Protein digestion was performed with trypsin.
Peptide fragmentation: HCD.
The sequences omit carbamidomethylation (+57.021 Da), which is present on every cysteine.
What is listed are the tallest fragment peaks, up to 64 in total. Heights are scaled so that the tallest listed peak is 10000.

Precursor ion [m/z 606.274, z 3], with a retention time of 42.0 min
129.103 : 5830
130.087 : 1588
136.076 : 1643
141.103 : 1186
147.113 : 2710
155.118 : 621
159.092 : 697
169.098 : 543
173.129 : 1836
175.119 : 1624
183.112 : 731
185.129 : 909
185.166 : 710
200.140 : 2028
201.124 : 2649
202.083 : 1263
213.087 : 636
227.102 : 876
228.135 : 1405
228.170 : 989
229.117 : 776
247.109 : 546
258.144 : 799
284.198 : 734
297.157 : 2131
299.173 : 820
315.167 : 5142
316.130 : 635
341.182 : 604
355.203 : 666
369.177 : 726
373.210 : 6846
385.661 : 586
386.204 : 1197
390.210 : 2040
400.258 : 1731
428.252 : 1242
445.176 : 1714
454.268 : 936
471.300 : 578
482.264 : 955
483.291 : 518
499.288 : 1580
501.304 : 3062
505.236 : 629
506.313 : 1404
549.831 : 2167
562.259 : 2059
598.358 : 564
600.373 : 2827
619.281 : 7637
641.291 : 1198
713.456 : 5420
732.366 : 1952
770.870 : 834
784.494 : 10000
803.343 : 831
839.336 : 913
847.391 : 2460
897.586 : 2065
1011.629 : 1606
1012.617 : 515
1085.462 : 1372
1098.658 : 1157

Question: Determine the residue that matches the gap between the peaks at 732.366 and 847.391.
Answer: That is a gap of 115.025, so it matches aspartate (D) (residue mass 115.027).

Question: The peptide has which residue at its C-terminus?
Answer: R (arginine).

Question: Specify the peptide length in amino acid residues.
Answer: It has 19 residues.

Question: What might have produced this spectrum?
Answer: PAM(+15.99)EPGNGSLDLGGDSAGR, almost certain

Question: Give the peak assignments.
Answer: 141.10 a2; 169.10 b2; 175.12 y1; 228.14 int(LGG); 258.14 int(GSL); 316.13 b3; 390.21 y4; 445.18 b4; 505.24 y5; 562.26 y6; 619.28 y7; 732.37 y8; 839.34 b9-H2O; 847.39 y9; 1085.46 b11

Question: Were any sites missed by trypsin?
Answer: No missed sites.

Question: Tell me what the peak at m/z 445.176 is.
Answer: The m/z 445.176 peak is b4, meaning the first 4 residues (PAME), charge 1+.